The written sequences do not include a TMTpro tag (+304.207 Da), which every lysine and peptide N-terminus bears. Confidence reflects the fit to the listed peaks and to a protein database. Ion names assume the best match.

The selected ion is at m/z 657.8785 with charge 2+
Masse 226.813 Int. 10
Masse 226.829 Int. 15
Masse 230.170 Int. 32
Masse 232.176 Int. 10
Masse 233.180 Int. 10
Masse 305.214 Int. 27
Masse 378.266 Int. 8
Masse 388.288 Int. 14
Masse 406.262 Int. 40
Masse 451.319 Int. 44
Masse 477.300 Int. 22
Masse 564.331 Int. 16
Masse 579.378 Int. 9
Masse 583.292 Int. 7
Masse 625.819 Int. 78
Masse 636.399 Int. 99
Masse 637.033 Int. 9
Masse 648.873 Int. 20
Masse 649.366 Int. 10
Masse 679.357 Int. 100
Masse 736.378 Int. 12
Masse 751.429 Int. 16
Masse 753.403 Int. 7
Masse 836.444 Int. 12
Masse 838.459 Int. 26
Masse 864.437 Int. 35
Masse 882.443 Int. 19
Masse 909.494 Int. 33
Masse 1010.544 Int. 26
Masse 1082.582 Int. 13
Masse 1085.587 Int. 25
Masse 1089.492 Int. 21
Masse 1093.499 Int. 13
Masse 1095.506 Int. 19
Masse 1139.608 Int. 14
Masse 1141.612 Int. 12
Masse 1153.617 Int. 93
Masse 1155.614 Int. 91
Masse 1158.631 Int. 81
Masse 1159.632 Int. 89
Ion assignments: 451.32 y1, 579.38 y2, 636.40 y3, 751.43 y4, 838.46 y5, 909.49 y6, 406.26 b1, 477.30 b2, 564.33 b3, 679.36 b4, 736.38 b5, 864.44 b6, 378.27 a1, 836.44 a6, 648.87 precursor-H2O 2+, 649.37 precursor-NH3 2+, 305.21 intact tag
Best hit: TASDGQK
Conf.: 0.99
Other candidates: none found
Molecular formula: C43[13C]14H97N11[15N]4O19
Theoretical neutral mass: 1313.7436 Da
Precursor mass error: -0.9 ppm
Explained intensity: 43%
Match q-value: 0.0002
Protein: FecR protein domain-containing protein (Bd3031, Q6MIW4)
Location: 63-69
Species: Bdellovibrio bacteriovorus
Measured neutral mass: 1313.742 Da
Order not shown by the fragments: none

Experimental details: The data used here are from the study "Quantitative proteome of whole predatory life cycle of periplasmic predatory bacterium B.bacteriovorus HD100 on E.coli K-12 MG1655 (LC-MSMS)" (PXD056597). The biological source of the sample is Bdellovibrio bacteriovorus HD100. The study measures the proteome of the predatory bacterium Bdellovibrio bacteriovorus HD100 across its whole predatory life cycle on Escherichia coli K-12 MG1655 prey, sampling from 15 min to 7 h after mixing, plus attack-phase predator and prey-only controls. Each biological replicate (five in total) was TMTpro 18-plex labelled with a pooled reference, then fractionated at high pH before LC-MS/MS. The sample: strain: HD100 and K-12 MG1655; material: cell pellet; genotype: wild type; medium: Ca/HEPES buffer. Proteins were cut into peptides with trypsin. What were the spectra measured on? Orbitrap Fusion Lumos.